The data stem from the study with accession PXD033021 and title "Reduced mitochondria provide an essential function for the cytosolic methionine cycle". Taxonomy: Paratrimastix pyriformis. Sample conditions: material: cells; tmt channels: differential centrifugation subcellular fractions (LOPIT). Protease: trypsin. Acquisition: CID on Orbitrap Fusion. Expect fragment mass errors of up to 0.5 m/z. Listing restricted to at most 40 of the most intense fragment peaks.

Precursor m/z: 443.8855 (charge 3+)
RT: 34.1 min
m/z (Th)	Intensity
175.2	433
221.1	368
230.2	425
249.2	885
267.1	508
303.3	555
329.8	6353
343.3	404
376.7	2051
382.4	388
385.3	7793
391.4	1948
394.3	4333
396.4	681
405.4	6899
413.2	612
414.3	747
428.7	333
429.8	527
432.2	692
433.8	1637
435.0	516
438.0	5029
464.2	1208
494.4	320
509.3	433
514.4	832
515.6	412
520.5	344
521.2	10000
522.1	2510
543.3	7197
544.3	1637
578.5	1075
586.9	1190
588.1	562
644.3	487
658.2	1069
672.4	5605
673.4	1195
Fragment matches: 175.2 -> y1+, 329.8 -> y5++, 343.3 -> b1+, 394.3 -> y6++, 405.4 -> b5++, 414.3 -> b2+, 433.8 -> b6++, 438.0 -> precursor-H2O+++, 464.2 -> y3+, 494.4 -> y8++, 521.2 -> y4+, 522.1 -> y4+ isotope, 543.3 -> b3+, 544.3 -> b3+ isotope, 578.5 -> b8++, 658.2 -> y5+, 672.4 -> b4+, 673.4 -> b4+ isotope
Best hit: [TMT6plex]-IAEEHGC[Carbamidomethyl]Q[Deamidated]R, confident
Molecular formula: C51[13C]4H89N16[15N]O19S | Error: +0.1 ppm | Bonds covered: 7 of 8 | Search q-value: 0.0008 | Source protein: Uncharacterized protein (PAPYR_6968, A0ABQ8UDY3) | Position in protein: 104-112 | Observed mass: 1328.635 Da